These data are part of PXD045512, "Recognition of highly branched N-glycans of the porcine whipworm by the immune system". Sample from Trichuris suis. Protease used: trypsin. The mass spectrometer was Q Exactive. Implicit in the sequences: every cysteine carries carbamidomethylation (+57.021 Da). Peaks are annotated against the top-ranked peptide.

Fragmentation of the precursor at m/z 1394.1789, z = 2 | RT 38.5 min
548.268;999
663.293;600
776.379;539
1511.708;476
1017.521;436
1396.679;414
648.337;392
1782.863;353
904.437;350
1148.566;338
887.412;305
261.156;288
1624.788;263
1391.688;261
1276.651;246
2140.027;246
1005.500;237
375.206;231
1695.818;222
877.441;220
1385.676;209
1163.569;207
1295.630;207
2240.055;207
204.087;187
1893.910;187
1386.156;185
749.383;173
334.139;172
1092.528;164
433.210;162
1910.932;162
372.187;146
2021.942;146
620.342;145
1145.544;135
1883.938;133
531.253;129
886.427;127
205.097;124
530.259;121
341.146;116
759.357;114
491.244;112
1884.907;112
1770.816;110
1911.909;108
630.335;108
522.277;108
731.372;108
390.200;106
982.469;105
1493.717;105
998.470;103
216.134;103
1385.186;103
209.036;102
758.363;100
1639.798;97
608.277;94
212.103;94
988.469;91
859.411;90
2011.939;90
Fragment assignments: 261.16: y2 +NK; 390.20: y3 +E; 491.24: y4 +T; 548.27: y5 +G; 663.29: y6 +D; 776.38: y7 +L; 904.44: y8 +Q; 1017.52: y9 +L; 1148.57: y10 +M; 1295.63: y11 +F; 1396.68: y12 +T; 1511.71: y13 +D; 1624.79: y14 +I; 1695.82: y15 +A; 1782.86: y16 +S; 1910.93: y17 +Q; 2140.03: y19 +TQ; 216.13: b2 +SK; 648.34: b6; 749.38: b7 +T; 877.44: b8 +Q; 1005.50: b9 +Q; 1092.53: b10 +S; 1163.57: b11 +A; 1276.65: b12 +I; 1391.69: b13 +D; 1639.80: b15 +TF; 1770.82: b16 +M; 1883.94: b17 +L; 372.19: y3-H2O; 530.26: y5-H2O; 758.36: y7-H2O; 759.36: y7-NH3; 886.43: y8-H2O; 887.41: y8-NH3; 1893.91: y17-NH3; 2021.94: y18-NH3; 531.25: b5-H2O; 731.37: b7-H2O; 988.47: b9-NH3; 1145.54: b11-H2O; 620.34: a6; 1385.19: parent-H2O++; 1385.68: parent-NH3++; 205.10: int. GF; 334.14: int. GFE; 433.21: int. GFEV
Hits:
- SKGFEVTQQSAIDTFMLQLDGTENK: 99%
Monoisotopic mass: 2786.3433 Da; Mass error: -0.0 ppm; Explained intensity: 84%; Bonds covered: 19 of 24; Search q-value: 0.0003; Residues the ladder does not order: S1-K2, G3-V6, N24-K25